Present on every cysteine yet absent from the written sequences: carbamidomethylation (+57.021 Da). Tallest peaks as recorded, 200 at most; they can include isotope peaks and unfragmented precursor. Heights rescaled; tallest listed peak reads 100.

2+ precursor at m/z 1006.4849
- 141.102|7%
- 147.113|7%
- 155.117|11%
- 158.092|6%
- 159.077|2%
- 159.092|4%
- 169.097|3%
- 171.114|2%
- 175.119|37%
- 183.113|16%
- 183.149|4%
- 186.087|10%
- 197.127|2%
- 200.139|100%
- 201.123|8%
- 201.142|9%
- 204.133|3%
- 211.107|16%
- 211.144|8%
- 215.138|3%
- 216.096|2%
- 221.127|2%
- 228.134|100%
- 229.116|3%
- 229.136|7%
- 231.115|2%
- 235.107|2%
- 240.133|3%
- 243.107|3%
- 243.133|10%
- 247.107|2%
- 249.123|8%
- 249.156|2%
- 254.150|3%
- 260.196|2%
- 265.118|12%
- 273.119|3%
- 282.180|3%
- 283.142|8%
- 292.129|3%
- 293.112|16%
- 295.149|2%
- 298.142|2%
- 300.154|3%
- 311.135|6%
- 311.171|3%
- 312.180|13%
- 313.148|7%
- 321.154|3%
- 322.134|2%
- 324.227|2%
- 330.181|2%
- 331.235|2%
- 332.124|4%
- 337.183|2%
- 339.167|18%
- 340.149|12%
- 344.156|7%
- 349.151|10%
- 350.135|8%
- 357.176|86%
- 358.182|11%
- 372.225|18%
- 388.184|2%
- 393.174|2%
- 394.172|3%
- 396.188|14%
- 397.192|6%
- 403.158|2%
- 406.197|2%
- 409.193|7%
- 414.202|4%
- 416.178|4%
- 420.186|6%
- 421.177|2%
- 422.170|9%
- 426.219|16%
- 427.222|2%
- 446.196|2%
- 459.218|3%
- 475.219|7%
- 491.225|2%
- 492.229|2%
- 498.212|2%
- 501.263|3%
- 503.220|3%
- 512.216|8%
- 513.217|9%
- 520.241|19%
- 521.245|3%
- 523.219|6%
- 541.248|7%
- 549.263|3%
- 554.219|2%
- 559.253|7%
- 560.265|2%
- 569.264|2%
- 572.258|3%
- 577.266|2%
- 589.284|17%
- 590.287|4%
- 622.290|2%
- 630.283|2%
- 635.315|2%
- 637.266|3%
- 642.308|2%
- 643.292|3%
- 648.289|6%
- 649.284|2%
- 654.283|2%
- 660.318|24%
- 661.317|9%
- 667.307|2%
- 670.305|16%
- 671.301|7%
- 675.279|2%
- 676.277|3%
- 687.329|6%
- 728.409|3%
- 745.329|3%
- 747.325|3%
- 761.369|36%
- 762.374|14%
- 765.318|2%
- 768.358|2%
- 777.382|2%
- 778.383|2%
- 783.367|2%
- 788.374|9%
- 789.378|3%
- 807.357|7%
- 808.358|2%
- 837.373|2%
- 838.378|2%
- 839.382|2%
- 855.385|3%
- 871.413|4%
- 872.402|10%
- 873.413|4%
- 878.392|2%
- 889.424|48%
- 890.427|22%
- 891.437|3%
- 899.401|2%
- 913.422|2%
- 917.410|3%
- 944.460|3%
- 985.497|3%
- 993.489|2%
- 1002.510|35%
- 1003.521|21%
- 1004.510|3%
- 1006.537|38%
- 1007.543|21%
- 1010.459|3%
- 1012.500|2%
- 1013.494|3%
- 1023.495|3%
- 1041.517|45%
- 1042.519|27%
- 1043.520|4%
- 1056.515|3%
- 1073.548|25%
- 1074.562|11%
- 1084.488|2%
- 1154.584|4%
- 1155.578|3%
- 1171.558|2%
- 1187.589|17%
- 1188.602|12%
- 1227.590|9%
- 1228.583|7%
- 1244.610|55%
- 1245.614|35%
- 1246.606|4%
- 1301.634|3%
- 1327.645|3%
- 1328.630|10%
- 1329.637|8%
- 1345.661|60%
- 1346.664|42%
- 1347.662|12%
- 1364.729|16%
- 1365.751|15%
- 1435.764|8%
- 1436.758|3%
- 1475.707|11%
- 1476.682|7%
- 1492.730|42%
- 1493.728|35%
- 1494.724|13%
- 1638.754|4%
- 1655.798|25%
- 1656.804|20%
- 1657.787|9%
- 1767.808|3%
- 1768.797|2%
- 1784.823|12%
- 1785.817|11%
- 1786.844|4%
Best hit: NIT(fo)YFTGNAIQTAYNHR (prob. 90%)
Mods: formylation on T3; Monoisotopic mass: 2010.9548 Da; Error: +0.2 ppm; Matched intensity: 67%; Cleavages seen: 15 of 16; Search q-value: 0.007; Precursor neutral mass: 2010.955 Da; Residues the ladder does not order: N1-I2
Peaks accounted for:
175.119 → y1 +R
312.180 → y2 +H
426.219 → y3 +N
589.284 → y4 +Y
660.318 → y5 +A
761.369 → y6 +T
889.424 → y7 +Q
1002.510 → y8 +I
1073.548 → y9 +A
1187.589 → y10 +N
1244.610 → y11 +G
1345.661 → y12 +T
1492.730 → y13 +F
1655.798 → y14 +Y
1784.823 → y15 +T(fo)
228.134 → b2 +NI
357.176 → b3 +T(fo)
520.241 → b4 +Y
667.307 → b5 +F
768.358 → b6 +T
1010.459 → b9 +GNA
158.092 → y1-NH3
295.149 → y2-NH3
409.193 → y3-NH3
572.258 → y4-NH3
643.292 → y5-NH3
871.413 → y7-H2O
872.402 → y7-NH3
1056.515 → y9-NH3
1227.590 → y11-NH3
1327.645 → y12-H2O
1328.630 → y12-NH3
1475.707 → y13-NH3
1638.754 → y14-NH3
1767.808 → y15-NH3
211.107 → b2-NH3
339.167 → b3-H2O
340.149 → b3-NH3
503.220 → b4-NH3
807.357 → b7-H2O
200.139 → a2
159.077 → int(TG)
186.087 → int(NA)
215.138 → int(IT(fo)-CO)
221.127 → int(FT-CO)
231.115 → int(FT-H2O)
235.107 → int(AY)
243.107 → int(GNA)
243.133 → int(IT(fo))
249.123 → int(FT)
265.118 → int(T(fo)Y-CO)
273.119 → int(TGN)
293.112 → int(T(fo)Y)
344.156 → int(TGNA)
349.151 → int(AYN)
388.184 → int(IT(fo)Y-H2O)
406.197 → int(IT(fo)Y)
420.186 → int(FTGN)
201.142 → a2+i
229.136 → b2+i
358.182 → b3+i
427.222 → y3+i
521.245 → b4+i
590.287 → y4+i
661.317 → y5+i
762.374 → y6+i
808.358 → b7-H2O+i
873.413 → y7-NH3+i
890.427 → y7+i
891.437 → y7+2i
1003.521 → y8+i
1188.602 → y10+i
1228.583 → y11-NH3+i
1245.614 → y11+i
1329.637 → y12-NH3+i
1346.664 → y12+i
1347.662 → y12+2i
1493.728 → y13+i
1494.724 → y13+2i
1656.804 → y14+i
1768.797 → y15-NH3+i
1785.817 → y15+i

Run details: Sample conditions: organism: human gut metagenome; material: feces. The protein sample was treated with trypsin for digestion. The instrument in this experiment was Q Exactive HF.